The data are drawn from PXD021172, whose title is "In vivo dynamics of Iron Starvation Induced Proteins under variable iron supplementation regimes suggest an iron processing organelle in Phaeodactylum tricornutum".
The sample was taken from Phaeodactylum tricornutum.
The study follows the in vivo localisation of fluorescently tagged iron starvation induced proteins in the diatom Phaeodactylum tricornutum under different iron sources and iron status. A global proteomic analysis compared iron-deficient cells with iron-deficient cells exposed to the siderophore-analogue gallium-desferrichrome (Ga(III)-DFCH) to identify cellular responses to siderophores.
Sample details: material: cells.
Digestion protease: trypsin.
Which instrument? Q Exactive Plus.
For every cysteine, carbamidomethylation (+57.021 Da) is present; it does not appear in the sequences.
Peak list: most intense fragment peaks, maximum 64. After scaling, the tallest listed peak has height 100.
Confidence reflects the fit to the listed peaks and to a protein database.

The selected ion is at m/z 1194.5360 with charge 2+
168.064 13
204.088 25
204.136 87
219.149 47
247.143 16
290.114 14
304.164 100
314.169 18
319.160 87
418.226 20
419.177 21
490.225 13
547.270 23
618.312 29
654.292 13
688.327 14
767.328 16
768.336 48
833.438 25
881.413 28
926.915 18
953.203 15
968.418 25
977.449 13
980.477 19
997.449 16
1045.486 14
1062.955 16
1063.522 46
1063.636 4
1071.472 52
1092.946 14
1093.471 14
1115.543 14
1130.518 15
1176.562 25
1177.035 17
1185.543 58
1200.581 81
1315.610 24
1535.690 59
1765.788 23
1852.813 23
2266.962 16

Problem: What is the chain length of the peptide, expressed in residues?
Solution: It contains 22 residues.

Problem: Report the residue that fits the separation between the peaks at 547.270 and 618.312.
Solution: The two peaks differ by 71.042; this matches alanine (A), residue mass 71.037.

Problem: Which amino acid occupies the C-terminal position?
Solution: Lysine, symbol K.

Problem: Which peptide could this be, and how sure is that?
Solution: VFGMTSTEGYDHTESKAEVDGK
Confidence in the match: almost certain, 99%

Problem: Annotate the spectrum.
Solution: y(2) at 204.136; a(2) at 219.149; b(2) at 247.143; int. GMT at 290.114; b(3) at 304.164; y(3) at 319.160; y(4) at 418.226; int. TSTE at 419.177; y(5) at 547.270; y(6) at 618.312; y(8) at 833.438; y(17)^2 at 926.915; y(18)-18^2 at 968.418; y(20)-17^2 at 1062.955; y(10) at 1063.522; y(20)^2 at 1071.472; y(11) at 1200.581; y(12) at 1315.610; y(14) at 1535.690; y(16) at 1765.788; y(17) at 1852.813

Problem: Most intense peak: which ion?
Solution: The peak at m/z 304.164 is b(3): the first 3 residues (VFG), charge 1+.

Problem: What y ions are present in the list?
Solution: y2, y3, y4, y5, y6, y8, y10, y11, y12, y14, y16, y17 and y20.